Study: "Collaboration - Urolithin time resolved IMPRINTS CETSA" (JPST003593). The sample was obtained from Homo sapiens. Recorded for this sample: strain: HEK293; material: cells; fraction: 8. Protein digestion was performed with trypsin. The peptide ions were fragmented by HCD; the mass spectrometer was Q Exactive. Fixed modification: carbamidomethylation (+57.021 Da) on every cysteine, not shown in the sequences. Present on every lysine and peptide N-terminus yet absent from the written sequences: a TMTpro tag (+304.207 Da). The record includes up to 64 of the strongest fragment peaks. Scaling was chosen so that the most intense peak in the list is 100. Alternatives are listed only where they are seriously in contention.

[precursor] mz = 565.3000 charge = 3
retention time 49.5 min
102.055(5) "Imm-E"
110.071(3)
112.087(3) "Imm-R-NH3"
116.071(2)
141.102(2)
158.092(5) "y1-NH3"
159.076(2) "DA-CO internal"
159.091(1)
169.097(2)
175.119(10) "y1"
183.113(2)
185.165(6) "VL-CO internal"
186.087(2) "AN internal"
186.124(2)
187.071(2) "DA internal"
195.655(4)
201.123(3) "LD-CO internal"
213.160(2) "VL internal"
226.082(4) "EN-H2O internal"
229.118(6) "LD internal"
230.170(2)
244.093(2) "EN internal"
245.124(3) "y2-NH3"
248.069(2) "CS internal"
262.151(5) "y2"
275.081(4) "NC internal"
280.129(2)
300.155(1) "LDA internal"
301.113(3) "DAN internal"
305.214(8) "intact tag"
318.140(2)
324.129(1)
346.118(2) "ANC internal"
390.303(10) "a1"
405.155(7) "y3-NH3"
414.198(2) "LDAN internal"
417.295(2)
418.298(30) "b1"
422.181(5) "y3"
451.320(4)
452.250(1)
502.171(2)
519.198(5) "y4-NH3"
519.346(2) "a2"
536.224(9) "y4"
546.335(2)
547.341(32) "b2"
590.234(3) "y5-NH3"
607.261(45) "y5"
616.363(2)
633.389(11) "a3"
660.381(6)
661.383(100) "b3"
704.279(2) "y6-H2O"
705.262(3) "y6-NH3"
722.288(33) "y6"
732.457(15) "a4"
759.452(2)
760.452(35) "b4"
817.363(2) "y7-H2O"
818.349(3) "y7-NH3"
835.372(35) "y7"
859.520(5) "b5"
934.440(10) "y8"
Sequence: IENVVLDANCSR, probability 99%
Theoretical neutral mass: 1692.8790 Da
Precursor error: -0.5 ppm
Share of listed intensity explained: 92%
Bond coverage: 11 of 11
From protein: Polyadenylate-binding protein-interacting protein 1 (PAIP1, Q9H074)
Protein positions: 349-360
Neutral mass: 1692.878 Da